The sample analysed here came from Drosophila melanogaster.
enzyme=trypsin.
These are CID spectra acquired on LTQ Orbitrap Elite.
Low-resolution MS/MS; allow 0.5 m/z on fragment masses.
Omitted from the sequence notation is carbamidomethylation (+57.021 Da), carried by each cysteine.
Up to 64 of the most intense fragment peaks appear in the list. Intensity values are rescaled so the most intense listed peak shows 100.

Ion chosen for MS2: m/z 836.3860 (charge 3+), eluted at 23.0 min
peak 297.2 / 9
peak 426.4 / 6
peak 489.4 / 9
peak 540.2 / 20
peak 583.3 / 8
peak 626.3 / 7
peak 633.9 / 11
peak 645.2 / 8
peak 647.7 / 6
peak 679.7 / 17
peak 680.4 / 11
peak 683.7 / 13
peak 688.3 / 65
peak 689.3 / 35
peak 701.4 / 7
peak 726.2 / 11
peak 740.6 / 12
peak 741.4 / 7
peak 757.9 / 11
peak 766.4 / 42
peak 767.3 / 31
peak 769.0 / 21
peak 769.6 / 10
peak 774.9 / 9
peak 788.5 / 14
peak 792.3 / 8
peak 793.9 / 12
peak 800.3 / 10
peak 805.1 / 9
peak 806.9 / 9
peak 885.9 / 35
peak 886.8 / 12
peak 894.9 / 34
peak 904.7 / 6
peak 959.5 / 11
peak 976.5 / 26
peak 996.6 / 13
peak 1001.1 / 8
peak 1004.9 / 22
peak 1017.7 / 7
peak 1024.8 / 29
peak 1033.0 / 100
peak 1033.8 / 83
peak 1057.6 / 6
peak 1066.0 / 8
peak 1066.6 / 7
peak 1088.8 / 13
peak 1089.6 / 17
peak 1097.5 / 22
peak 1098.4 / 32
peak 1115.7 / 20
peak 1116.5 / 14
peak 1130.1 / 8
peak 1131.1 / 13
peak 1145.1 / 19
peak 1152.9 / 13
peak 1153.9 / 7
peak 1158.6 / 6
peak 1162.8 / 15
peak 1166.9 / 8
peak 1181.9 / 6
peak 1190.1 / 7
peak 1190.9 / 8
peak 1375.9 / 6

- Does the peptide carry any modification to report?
  No, none to report.

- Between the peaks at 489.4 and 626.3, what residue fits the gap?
  Here the gap is 136.9, a match for histidine (H) with its residue mass of 137.1.

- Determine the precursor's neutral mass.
  Computed: 2506.136 Da. Method: (m/z − 1.00728) × 3.

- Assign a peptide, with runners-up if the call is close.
  QGQEGGYQQRPPGQQQGGHEQGR
Confidence: 99%

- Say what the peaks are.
  489.4 y4, 626.3 y5, 740.6 y7, 996.6 y9, 688.3 y13++, 766.4 y14++, 894.9 y16++, 1004.9 y18++, 1033.0 y19++, 1097.5 y20++, 774.9 y21+++, 1190.1 y22++, 793.9 y22+++, 297.2 b3-NH3, 540.2 b6-NH3, 959.5 b9-NH3, 1001.1 b19-H2O++, 741.4 y7 iso1

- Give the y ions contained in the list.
  y4, y5, y7, y9, y13, y14, y16, y18, y19, y20, y21 and y22.

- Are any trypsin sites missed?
  There are none.

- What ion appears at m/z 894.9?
  You are looking at y16++ at m/z 894.9, which corresponds to the last 16 residues (QQRPPGQQQGGHEQGR), charge 2+.